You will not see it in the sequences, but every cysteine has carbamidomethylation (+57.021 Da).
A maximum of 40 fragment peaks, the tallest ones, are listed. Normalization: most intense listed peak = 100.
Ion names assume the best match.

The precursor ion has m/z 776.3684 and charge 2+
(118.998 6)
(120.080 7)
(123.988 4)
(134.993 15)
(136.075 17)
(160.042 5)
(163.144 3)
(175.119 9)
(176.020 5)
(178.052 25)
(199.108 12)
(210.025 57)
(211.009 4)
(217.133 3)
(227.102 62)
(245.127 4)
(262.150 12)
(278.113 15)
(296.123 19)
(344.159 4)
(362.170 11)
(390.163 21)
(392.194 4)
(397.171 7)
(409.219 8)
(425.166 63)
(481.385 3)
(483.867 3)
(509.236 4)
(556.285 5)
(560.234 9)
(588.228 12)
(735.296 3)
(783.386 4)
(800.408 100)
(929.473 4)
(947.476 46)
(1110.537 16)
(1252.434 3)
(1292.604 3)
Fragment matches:
mz,ion
175.119,y1+ +R
262.150,y2+ +S
409.219,y3+ +F
556.285,y4+ +F
800.408,y6+ +PF
947.476,y7+ +F
1110.537,y8+ +Y
245.127,y2-NH3+
392.194,y3-NH3+
783.386,y6-NH3+
929.473,y7-H2O+
296.123,b3-NH3+
425.166,b4-NH3+
588.228,b5-NH3+
735.296,b6-NH3+
199.108,PE-CO internal
227.102,PE internal
390.163,PEY internal
120.080,imm. F
136.075,imm. Y
Putative peptide: QSPEYFPFFFSR
Probability correct: 99%
Lower-ranked matches: none
PTMs: none; Elemental formula: C77H98N16O19; Share of listed intensity explained: 69%; Bonds covered: 7 of 11; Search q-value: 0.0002; Organism: Leishmania tarentolae; Measured neutral mass: 1550.722 Da; Residues the ladder does not order: Q1-E4, P7-F8

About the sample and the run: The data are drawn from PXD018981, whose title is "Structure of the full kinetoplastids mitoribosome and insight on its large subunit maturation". Species in the dataset: Leishmania tarentolae and Trypanosoma cruzi cruzi. The peptides come from proteins digested with trypsin. Instrument | Q Exactive.